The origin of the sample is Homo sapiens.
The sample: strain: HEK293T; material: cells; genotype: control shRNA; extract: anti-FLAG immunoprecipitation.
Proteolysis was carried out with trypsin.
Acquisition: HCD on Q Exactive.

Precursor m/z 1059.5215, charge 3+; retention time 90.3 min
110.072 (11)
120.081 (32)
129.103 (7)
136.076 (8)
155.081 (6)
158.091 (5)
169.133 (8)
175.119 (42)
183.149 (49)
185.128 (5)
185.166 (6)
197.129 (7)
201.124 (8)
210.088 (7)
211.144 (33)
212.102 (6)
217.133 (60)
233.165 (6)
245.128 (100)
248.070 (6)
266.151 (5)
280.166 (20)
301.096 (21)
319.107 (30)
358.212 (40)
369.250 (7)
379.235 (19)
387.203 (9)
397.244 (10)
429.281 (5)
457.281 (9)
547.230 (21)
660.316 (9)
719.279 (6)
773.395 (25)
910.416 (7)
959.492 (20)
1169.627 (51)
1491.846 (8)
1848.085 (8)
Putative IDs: {"C[Carbamidomethyl]SAFQDSSFHTPSVPFIVPLSVIIC[Carbamidomethyl]PDR": "high"}
Modified residues: carbamidomethylation on C1 and carbamidomethylation on C25; Chemical formula: C143H218N36O42S2; Error: -1.4 ppm; Share of listed intensity explained: 46%; Cleavages seen: 9 of 27; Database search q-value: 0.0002; Taxon: Homo sapiens; Precursor neutral mass: 3175.543 Da; Order taken from the database: C1-S2, F4-V18, P19-L20, S21-V22, P26-D27
Annotated peaks:
110.072 (11) [imm H]
120.081 (32) [imm F]
129.103 (7) [unknown]
136.076 (8) [unknown]
155.081 (6) [unknown]
158.091 (5) [y1-NH3]
169.133 (8) [unknown]
175.119 (42) [y1]
183.149 (49) [unknown]
185.128 (5) [unknown]
185.166 (6) [unknown]
197.129 (7) [unknown]
201.124 (8) [unknown]
210.088 (7) [unknown]
211.144 (33) [unknown]
212.102 (6) [unknown]
217.133 (60) [unknown]
233.165 (6) [unknown]
245.128 (100) [unknown]
248.070 (6) [b2]
266.151 (5) [unknown]
280.166 (20) [unknown]
301.096 (21) [b3-H2O]
319.107 (30) [b3]
358.212 (40) [internal-PFI]
369.250 (7) [unknown]
379.235 (19) [unknown]
387.203 (9) [y3]
397.244 (10) [internal-VPLS]
429.281 (5) [unknown]
457.281 (9) [internal-VPFI]
547.230 (21) [y4]
660.316 (9) [y5]
719.279 (6) [unknown]
773.395 (25) [y6]
910.416 (7) [unknown]
959.492 (20) [y8]
1169.627 (51) [y10]
1491.846 (8) [unknown]
1848.085 (8) [unknown]